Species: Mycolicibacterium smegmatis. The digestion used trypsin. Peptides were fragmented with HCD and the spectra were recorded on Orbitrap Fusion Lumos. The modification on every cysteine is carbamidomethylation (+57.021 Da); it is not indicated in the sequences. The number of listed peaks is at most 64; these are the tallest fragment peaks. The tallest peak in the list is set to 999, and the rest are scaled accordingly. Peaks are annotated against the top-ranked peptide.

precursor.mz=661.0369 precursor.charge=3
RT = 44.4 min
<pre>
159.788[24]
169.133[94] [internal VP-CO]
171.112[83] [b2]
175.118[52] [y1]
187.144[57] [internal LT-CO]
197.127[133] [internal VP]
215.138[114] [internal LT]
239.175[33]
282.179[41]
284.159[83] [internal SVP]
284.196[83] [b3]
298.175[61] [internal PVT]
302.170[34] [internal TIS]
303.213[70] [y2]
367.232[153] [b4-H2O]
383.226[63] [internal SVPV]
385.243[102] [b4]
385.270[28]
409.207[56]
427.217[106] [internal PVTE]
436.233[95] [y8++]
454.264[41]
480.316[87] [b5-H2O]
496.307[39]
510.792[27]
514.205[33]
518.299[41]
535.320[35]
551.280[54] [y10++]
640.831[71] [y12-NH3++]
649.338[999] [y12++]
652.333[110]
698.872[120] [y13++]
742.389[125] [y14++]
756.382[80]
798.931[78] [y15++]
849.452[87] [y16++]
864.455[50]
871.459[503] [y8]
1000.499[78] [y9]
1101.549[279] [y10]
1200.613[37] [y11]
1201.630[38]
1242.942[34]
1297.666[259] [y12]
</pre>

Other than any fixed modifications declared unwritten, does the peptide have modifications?
Nope.

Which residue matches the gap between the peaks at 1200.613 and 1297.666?
The interval measures 97.053 and matches proline (P), residue mass 97.053.

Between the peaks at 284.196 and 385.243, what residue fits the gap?
The spacing comes out at 101.047. That corresponds to threonine (T), residue mass 101.048.

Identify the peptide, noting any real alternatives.
GILTISVPVTEPEAAAEKR (prob. 99%)

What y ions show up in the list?
y1, y2, y8, y9, y10, y11, y12, y13, y14, y15 and y16.

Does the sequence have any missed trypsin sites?
1 left uncut: after K18.

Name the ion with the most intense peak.
Assignment for m/z 649.338: y12++, i.e. the last 12 residues (PVTEPEAAAEKR), charge 2+.